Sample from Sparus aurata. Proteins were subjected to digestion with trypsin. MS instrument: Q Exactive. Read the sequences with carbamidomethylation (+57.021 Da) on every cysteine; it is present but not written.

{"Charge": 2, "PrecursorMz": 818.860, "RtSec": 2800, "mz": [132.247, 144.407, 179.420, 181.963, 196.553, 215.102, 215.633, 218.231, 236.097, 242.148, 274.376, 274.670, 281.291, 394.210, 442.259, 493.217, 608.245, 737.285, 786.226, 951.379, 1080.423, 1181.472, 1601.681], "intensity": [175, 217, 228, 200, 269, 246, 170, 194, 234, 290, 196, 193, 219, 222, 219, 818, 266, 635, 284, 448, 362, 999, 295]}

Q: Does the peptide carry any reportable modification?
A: No, none to report.

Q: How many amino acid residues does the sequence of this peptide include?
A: 14 amino acid residues.

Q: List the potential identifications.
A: VDIQTEDVEDGTCR, almost certain, 99%

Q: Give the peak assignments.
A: 215.102 is b2, 242.148 is int(IQ), 493.217 is y4, 608.245 is y5, 737.285 is y6, 951.379 is y8, 1080.423 is y9, 1181.472 is y10